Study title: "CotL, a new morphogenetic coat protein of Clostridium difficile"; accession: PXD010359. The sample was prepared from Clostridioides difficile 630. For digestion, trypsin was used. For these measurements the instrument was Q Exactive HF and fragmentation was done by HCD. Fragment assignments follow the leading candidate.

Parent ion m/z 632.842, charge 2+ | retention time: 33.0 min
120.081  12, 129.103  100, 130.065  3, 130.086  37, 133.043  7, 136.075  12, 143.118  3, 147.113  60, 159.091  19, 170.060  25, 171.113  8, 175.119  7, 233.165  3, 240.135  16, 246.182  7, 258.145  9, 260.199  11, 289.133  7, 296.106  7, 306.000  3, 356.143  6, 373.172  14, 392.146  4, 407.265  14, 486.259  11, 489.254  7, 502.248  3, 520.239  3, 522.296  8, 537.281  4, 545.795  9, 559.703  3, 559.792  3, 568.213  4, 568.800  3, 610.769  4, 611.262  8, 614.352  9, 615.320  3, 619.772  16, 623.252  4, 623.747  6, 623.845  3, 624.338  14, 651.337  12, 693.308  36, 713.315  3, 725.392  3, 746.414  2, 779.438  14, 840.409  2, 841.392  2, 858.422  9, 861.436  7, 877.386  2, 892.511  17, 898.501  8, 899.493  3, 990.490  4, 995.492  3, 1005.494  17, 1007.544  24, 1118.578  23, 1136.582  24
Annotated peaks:
147.11,y1 +K
260.20,y2 +I
407.27,y3 +F
522.30,y4 +D
651.34,y5 +E
779.44,y6 +K
892.51,y7 +L
1007.54,y8 +D
1136.58,y9 +E
568.80,y9 2+
258.15,b2 +KE
373.17,b3 +D
486.26,b4 +L
614.35,b5 +K
858.42,b7 +ED
1005.49,b8 +F
1118.58,b9 +I
559.79,b9 2+
129.10,y1-H2O
130.09,y1-NH3
240.14,b2-H2O
356.14,b3-NH3
725.39,b6-H2O
840.41,b7-H2O
841.39,b7-NH3
623.85,precursor-H2O 2+
624.34,precursor-NH3 2+
392.15,int EDF
520.24,int KEDF
120.08,imm F
Proposed peptide: KEDLKEDFIK
Posterior probability: 99%
Modifications: none
Chemical formula: C57H93N13O19
Share of listed intensity explained: 66%
Bond coverage: 9 of 9
Taxon: Clostridioides difficile